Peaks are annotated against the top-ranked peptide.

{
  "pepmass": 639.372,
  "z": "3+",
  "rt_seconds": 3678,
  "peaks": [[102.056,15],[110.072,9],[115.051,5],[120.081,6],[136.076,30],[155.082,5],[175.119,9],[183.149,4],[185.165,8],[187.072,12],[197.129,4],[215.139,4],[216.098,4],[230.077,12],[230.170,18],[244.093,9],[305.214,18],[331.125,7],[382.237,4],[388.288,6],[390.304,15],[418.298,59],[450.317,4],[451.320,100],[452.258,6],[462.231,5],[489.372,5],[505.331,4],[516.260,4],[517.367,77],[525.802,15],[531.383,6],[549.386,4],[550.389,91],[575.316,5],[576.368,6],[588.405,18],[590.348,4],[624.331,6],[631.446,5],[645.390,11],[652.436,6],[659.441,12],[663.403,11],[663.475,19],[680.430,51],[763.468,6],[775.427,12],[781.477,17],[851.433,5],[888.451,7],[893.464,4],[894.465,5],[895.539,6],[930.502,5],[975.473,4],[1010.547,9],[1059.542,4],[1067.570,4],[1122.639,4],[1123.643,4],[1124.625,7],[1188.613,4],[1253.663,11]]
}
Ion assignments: 102.056 Imm-E; 115.051 internal GG; 136.076 Imm-Y; 187.072 internal GE; 216.098 internal TN; 230.077 internal ND; 244.093 internal GGE; 305.214 cleaved tag; 331.125 internal TND; 390.304 a1; 418.298 b1; 451.320 y1; 489.372 a2; 517.367 b2; 550.389 y2; 652.436 a3; 663.475 y3; 680.430 b3; 763.468 b4-H2O; 781.477 b4; 1010.547 b6; 1067.570 b7
Leading candidate: [TMTpro]-LVYTNDGGEIVK[TMTpro], 99%
Elemental formula: C74[13C]14H144N16[15N]4O26
Share of listed intensity explained: 67%
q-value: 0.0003
Precursor neutral mass: 1915.094 Da

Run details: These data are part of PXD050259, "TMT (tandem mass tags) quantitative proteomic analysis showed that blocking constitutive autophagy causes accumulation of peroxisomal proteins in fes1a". The material is from Arabidopsis thaliana. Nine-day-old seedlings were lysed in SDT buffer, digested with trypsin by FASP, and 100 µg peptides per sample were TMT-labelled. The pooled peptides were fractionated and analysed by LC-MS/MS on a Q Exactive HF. The sample: material: seedlings; medium: MS solid medium. The sample was digested using trypsin. Mass spectrometer Q Exactive HF, fragmentation HCD.